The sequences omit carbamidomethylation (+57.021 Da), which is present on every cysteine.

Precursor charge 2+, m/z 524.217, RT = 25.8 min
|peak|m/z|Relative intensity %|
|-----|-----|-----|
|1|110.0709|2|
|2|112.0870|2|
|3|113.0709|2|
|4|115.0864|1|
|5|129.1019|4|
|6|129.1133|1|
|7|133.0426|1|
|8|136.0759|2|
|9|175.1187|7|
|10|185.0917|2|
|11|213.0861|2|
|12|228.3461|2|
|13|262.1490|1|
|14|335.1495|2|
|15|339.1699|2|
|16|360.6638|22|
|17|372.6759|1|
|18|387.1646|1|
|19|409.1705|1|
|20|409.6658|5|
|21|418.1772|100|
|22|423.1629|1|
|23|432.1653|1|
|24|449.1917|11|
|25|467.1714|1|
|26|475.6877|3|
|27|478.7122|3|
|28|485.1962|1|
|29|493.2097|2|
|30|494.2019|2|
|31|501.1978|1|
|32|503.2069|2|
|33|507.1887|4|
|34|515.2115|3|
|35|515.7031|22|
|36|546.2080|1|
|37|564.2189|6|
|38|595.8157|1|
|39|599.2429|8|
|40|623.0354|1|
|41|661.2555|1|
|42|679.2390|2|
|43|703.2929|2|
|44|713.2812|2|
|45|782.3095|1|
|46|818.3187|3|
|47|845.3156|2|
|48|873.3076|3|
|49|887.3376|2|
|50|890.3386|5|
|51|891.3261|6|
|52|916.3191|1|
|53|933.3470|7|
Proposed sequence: PDDRDNCR
ID confidence: almost certain
Alternative assignments: none
Mods: only the fixed ones; Elemental formula: C38H62N16O17S; Calculated mass: 1046.4200 Da; Matched intensity: 80%; Bonds covered: 7 of 7; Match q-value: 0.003; Cleavage: one end was not made by the enzyme; Residues the ladder does not order: none
Peak assignments: 112.0870 Imm-R-17, 129.1133 Imm-R, 133.0426 Imm-C(cam), 175.1187 y1, 185.0917 a2, 213.0861 b2, 335.1495 y2, 360.6638 y5^2+, 387.1646 internal-DDR, 409.1705 y6-18^2+, 409.6658 y6-17^2+, 418.1772 y6^2+, 432.1653 y3-17, 449.1917 y3, 467.1714 y7-17^2+, 475.6877 y7^2+, 515.2115 precursor-18^2+, 515.7031 precursor-17^2+, 546.2080 y4-18, 564.2189 y4, 599.2429 b5, 703.2929 y5-17, 713.2812 b6, 818.3187 y6-17, 845.3156 a7, 873.3076 b7, 933.3470 y7-17

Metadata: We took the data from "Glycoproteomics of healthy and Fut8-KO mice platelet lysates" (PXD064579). The sample originates from Mus musculus. The sample: material: platelet lysate; extract: HILIC glycopeptide enrichment of tryptic peptides. Digestion protease: trypsin. Which instrument and fragmentation? Orbitrap Exploris 480 and HCD.